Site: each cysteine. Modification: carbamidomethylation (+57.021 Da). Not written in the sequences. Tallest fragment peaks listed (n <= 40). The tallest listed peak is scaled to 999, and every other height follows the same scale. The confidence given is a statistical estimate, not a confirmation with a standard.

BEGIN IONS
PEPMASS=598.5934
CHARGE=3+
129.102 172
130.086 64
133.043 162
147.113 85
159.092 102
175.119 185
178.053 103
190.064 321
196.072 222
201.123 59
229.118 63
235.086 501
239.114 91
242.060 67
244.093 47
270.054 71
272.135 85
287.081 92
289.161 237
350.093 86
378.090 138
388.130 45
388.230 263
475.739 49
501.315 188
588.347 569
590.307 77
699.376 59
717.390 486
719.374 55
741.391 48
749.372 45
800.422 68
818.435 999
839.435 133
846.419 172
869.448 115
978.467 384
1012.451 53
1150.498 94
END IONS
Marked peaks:
- 147.113: y1
- 749.372: y6
- 846.419: y7
- 1150.498: y10
- 244.093: b2
- 129.102: y1-H2O
- 130.086: y1-NH3
- 133.043: Imm-C(cam)
- 159.092: Imm-W
Suggested sequence: QDWVDSGCPEESKEK (90%)
Modifications: only the fixed ones; Formula: C74H112N20O30S; Share of listed intensity explained: 14%; Backbone bonds with an ion: 5 of 14; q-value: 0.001; From protein: Plexin domain-containing protein 2 (PLXDC2, Q6UX71); Taxon: Homo sapiens; Precursor neutral mass: 1792.758 Da; Residues the ladder does not order: Q1-D2, W3-D5, S6-C8, E10-E14

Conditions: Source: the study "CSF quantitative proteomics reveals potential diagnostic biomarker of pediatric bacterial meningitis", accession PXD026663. The origin of the sample is Homo sapiens. Conditions of this sample: material: cerebrospinal fluid. Proteins were proteolysed with trypsin. Tandem mass spectra were obtained on Q Exactive. Peaks come from MaxQuant's processed lists, in which most multiply charged fragments are given as 1+.